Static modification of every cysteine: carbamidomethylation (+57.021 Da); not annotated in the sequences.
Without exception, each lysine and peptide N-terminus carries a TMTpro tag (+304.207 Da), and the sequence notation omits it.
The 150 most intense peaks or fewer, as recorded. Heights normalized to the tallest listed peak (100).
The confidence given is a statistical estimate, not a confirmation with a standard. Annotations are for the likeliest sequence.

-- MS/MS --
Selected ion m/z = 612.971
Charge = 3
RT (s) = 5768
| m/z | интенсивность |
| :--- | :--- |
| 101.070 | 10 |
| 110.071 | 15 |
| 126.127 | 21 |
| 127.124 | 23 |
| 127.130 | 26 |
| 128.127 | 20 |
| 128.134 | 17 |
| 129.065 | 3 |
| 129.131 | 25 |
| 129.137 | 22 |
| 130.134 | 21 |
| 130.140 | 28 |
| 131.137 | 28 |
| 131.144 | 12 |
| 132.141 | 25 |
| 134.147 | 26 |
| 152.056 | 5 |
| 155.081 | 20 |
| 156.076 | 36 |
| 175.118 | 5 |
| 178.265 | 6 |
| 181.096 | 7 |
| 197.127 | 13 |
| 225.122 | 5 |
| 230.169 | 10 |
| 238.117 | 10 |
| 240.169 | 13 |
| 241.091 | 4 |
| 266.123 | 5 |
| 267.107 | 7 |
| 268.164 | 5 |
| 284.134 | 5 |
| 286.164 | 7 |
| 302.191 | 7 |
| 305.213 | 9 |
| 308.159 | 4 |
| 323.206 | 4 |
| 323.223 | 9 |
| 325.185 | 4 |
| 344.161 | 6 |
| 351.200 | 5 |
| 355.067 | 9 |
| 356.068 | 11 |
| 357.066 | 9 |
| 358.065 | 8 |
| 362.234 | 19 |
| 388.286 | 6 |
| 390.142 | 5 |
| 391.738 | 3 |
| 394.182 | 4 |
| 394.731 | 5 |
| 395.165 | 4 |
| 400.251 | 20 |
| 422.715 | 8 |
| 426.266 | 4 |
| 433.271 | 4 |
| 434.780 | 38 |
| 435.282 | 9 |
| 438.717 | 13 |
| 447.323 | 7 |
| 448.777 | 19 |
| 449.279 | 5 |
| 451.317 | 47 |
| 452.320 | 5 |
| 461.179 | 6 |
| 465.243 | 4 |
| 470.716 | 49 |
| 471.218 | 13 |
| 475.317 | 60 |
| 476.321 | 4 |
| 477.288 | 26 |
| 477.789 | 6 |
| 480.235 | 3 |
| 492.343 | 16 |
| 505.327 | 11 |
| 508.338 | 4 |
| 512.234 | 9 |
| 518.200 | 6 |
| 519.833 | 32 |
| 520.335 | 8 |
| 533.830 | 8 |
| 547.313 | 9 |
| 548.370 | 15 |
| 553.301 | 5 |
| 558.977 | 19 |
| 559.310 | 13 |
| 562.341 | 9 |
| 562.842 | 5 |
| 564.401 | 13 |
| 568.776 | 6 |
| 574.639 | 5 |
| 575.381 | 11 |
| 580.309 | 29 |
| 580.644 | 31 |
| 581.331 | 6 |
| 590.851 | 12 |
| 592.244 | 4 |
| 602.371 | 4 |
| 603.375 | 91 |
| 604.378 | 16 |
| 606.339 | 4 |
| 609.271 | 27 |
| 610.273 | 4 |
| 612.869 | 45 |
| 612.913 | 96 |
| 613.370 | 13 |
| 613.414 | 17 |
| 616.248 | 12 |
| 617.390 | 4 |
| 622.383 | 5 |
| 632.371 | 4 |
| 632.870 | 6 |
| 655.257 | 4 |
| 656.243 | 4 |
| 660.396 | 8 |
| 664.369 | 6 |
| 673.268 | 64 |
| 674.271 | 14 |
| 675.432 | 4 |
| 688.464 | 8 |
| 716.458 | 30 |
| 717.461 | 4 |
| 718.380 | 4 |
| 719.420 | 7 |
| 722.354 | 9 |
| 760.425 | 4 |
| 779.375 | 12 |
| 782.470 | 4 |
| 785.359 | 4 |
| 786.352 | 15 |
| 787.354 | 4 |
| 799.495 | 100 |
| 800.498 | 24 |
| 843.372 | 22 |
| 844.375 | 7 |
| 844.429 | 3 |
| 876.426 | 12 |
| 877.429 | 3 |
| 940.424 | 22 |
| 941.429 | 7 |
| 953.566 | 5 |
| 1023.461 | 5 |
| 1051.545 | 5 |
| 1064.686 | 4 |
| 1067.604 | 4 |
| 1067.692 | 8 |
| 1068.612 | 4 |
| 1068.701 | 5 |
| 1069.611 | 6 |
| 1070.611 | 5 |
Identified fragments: 156.08 y1, 284.13 y2, 616.25 y5, 673.27 y6, 786.35 y7, 843.37 y8, 940.42 y9, 470.72 y9^2, 362.23 b1, 475.32 b2, 603.38 b3, 716.46 b4, 1051.55 b7, 266.12 y2-H2O, 267.11 y2-NH3, 394.18 y3-H2O, 395.17 y3-NH3, 609.27 y6-CH4SO, 656.24 y6-NH3, 722.35 y7-CH4SO, 779.38 y8-CH4SO, 876.43 y9-CH4SO, 438.72 y9-CH4SO^2, 1023.46 y10-H3PO4, 512.23 y10-H3PO4^2, 568.78 y11-H3PO4^2, 799.50 b5-H3PO4, 953.57 b7-H3PO4, 447.32 a2, 575.38 a3, 688.46 a4, 580.31 prec-H3PO4^3, 155.08 int(PG), 268.16 int(PGI), 325.19 int(PGIG), 390.14 int(GGM(ox)Q), 461.18 int(GM(ox)QQ), 101.07 Imm-Q, 110.07 Imm-H, 305.21 whole tag, 126.13 tag reporter, 127.12 tag reporter, 127.13 tag reporter, 128.13 tag reporter, 128.13 tag reporter, 129.13 tag reporter, 129.14 tag reporter, 130.13 tag reporter, 130.14 tag reporter, 131.14 tag reporter, 131.14 tag reporter, 132.14 tag reporter, 134.15 tag reporter, 471.22 y9^2 isotope, 476.32 b2 isotope, 580.64 prec-H3PO4^3 isotope, 604.38 b3 isotope, 610.27 y6-CH4SO isotope, 674.27 y6 isotope, 717.46 b4 isotope, 787.35 y7 isotope, 800.50 b5-H3PO4 isotope, 844.38 y8 isotope, 877.43 y9-CH4SO isotope, 941.43 y9 isotope
Interpretation: GLQLT(ph)PGIGGM(ox)QQH (99%)
Modified residues: phosphorylation on T5 and oxidation on M11
Calculated monoisotopic mass: 1835.8926 Da
Explained intensity: 58%
Backbone bonds with an ion: 11 of 13
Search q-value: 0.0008
Peptide ends: one end was not made by the enzyme
Order not shown by the fragments: G10-Q12

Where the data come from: The peptides result from digestion with trypsin. Ion dissociation was performed by HCD.